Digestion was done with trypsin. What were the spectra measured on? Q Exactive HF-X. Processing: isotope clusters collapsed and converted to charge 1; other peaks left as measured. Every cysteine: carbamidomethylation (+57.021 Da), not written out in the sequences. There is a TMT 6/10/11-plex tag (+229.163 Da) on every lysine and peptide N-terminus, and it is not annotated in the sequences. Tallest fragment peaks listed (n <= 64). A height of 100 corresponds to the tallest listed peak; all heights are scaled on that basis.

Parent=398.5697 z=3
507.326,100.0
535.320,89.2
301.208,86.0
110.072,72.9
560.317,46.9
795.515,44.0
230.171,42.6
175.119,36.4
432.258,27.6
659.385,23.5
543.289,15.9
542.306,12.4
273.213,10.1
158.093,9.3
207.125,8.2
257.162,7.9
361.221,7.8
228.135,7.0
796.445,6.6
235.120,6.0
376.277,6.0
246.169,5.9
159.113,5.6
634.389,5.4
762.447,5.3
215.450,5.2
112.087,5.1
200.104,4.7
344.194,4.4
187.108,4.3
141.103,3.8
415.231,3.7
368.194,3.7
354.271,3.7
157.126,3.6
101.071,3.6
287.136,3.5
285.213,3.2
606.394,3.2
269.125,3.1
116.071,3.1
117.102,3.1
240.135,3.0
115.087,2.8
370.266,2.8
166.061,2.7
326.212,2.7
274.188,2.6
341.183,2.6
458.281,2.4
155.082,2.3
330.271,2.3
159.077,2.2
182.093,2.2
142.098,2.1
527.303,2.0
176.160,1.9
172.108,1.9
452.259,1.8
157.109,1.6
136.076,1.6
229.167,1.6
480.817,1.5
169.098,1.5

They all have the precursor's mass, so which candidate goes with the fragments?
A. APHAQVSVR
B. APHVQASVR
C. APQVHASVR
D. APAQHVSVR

APHVQASVR, choice B. Matched b and y fragment ions: 7 for A, 11 for B, 7 for C and 5 for D.

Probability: 99%
Annotated peaks: 101.07 Q immonium | 110.07 H immonium | 112.09 R-NH3 immonium | 157.11 y1-H2O | 158.09 y1-NH3 | 159.08 internal AS | 159.11 internal SV-CO | 169.10 internal SV-H2O | 172.11 y3-H2O++ | 175.12 y1 | 187.11 internal SV | 200.10 internal QA | 207.13 internal PH-CO | 228.14 internal VQ | 230.17 tag ion | 235.12 internal PH | 257.16 y2-NH3 | 269.13 internal QAS-H2O | 273.21 a1 | 274.19 y2 | 287.14 internal QAS | 301.21 b1 | 344.19 y3-NH3 | 361.22 y3 | 370.27 a2 | 415.23 y4-NH3 | 432.26 y4 | 507.33 a3 | 535.32 b3 | 542.31 y5-H2O | 543.29 y5-NH3 | 560.32 y5 | 606.39 a4 | 634.39 b4 | 659.39 y6 | 762.45 b5 | 796.45 y7